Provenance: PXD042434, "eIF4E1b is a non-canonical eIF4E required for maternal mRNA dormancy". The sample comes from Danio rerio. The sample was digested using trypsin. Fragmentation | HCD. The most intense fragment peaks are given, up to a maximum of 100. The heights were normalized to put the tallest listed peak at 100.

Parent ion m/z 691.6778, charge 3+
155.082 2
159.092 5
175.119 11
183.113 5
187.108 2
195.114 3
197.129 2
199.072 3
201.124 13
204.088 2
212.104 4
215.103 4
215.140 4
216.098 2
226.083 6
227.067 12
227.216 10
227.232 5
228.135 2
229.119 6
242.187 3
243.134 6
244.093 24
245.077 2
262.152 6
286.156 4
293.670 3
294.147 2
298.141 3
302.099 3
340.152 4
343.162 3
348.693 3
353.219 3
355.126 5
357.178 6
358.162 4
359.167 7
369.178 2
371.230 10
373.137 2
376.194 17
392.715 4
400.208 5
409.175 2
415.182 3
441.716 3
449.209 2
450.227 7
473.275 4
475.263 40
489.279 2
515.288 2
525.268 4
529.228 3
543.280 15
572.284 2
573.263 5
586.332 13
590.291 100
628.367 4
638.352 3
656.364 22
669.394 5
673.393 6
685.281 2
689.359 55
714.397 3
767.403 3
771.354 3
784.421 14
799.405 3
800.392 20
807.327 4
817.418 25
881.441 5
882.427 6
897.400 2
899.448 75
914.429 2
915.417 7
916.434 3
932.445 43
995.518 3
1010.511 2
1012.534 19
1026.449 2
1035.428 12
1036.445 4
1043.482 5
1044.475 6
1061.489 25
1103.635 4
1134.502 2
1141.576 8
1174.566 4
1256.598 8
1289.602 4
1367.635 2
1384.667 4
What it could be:
1. KLEGDLQDLEDQVDVNSR (99%)
PTMs: none; Monoisotopic mass: 2072.0022 Da; Mass error: +4.5 ppm; Backbone bonds with an ion: 15 of 17; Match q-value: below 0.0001; Protein match: Myosin-11 isoform X1 (myh11b, A0A8M6Z539); Residues: 1636-1653; Precursor neutral mass: 2072.012 Da; Residues whose order the peaks leave open: K1-L2, G4-D5
Fragment annotation: 590.291: y5; 899.448: b8; 689.359: y6; 932.445: y8; 475.263: y4; 1061.489: y9; 817.418: y7; 244.093: internal QD; 656.364: b6; 800.392: y7-NH3; 1012.534: b9; 376.194: y3; 543.280: b5; 784.421: b7; 201.124: internal DL-CO; 227.067: internal ED-H2O; 175.119: y1; 371.230: b3; 1256.598: b11; 1141.576: b10; 915.417: y8-NH3; 359.167: y3-NH3; 450.227: b8^2; 229.119: internal DL; 243.134: internal LE; 357.178: internal DLQ; 262.152: y2; 882.427: b8-NH3; 573.263: y5-NH3; 1043.482: y9-H2O; 400.208: y7-H2O^2; 881.441: b8-H2O; 355.126: internal EDQ-H2O; 1289.602: y11; 628.367: a6; 358.162: internal DLE; 1384.667: b12; 525.268: b5-H2O; 1174.566: y10; 215.103: internal VD; 392.715: b7^2; 215.140: internal LE-CO; 340.152: internal DLE-H2O; 415.182: internal LEGD; 343.162: internal DQV; 302.099: internal EGD; 767.403: b7-NH3; 353.219: b3-H2O; 638.352: b6-H2O; 441.716: b8-NH3^2; 242.187: b2; 799.405: y7-H2O; 245.077: internal ED; 187.108: internal VD-CO; 216.098: internal QD-CO; 1367.635: b12-NH3; 572.284: y5-H2O; 373.137: internal EDQ; 914.429: y8-H2O; 228.135: internal QV